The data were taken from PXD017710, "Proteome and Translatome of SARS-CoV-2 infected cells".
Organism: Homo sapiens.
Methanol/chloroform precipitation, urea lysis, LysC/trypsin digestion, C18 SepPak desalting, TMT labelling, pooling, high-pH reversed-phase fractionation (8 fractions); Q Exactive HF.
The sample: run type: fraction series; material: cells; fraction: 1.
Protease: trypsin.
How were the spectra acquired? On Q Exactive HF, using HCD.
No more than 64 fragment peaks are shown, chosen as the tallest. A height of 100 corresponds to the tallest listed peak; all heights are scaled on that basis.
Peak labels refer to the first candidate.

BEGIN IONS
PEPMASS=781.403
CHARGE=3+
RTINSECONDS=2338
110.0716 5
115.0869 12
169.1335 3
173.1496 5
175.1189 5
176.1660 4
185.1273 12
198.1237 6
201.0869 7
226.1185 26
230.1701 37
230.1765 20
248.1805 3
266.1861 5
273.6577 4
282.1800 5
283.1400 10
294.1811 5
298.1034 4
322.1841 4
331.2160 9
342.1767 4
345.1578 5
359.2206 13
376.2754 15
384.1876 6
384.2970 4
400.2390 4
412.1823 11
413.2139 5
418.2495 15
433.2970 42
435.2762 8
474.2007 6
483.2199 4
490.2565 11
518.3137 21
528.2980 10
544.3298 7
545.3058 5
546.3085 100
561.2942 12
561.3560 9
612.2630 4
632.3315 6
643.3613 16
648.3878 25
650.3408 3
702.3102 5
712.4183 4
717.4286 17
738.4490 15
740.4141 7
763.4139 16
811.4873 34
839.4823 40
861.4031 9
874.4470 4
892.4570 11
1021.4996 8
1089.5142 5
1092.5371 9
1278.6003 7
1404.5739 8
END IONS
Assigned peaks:
376.2754  y1
433.2970  y2
561.3560  y3
648.3878  y4
763.4139  y5
892.4570  y6
1021.4996  y7
1092.5371  y8
1278.6003  y10
331.2160  b1
418.2495  b2
546.3085  b3
643.3613  b4
740.4141  b5
839.4823  b6
544.3298  y3-NH3
874.4470  y6-H2O
400.2390  b2-H2O
528.2980  b3-H2O
518.3137  a3
712.4183  a5
811.4873  a6
198.1237  internal QP-CO
201.0869  internal EA
226.1185  internal QP
283.1400  internal PQG
294.1811  internal PPV
412.1823  internal PQGE
483.2199  internal PQGEA
612.2630  internal PQGEAE
230.1701  intact tag
Best hit: [+229.1629]-TSQPPVPQGEAEEDSQGK[+229.1629]
Confidence in the match: 99%
Modified residues: a TMT 6/10/11-plex tag on the N-terminus and a TMT 6/10/11-plex tag on K18; Molecular formula: C93[13C]8H162N24[15N]2O37; Explained intensity: 69%; Stretches of unproven order: P7-Q8, G9-E10